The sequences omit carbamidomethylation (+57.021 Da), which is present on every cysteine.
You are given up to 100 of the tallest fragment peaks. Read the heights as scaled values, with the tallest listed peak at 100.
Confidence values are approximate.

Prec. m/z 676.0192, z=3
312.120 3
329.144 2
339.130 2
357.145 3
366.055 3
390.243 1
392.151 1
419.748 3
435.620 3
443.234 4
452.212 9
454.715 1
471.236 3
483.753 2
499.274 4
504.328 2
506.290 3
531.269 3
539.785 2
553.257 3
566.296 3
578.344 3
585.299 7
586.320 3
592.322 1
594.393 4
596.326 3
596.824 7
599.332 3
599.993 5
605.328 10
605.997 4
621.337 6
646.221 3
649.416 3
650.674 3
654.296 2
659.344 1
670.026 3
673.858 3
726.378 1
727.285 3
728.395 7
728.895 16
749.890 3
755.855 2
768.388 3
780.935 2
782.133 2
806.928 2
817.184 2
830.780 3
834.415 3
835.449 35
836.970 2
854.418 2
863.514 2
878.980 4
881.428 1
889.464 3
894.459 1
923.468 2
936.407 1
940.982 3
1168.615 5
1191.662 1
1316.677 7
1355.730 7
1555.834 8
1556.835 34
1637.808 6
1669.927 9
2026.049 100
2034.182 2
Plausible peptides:
- (pyro)-QTGSITTLHRLPGYELEK (0.90)
PTMs: cyclisation to pyroglutamate on the N-terminus
Intensity explained: 51%
Bond coverage: 9 of 17
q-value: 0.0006
Residues whose order the peaks leave open: Q1-T2, T7-L8, H9-R10, P12-E15, L16-K18
Labelled peaks: 621.337: y10++ | 728.395: y12++ | 1556.835: y13+ | 1669.927: y14+ | 878.980: y15++ | 586.320: y15+++ | 605.328: y16+++ | 357.145: b4+ | 539.785: b10++ | 1191.662: b11+ | 596.326: b11++ | 1637.808: b15+ | 339.130: b4-H2O+ | 452.212: b5-H2O+ | 553.257: b6-H2O+ | 768.388: b8-NH3+ | 531.269: b10-NH3++ | 329.144: a4+ | 670.026: p-H2O+++ | 2026.049: p+

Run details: Digestion protease: trypsin. Instrument of acquisition: timsTOF Pro.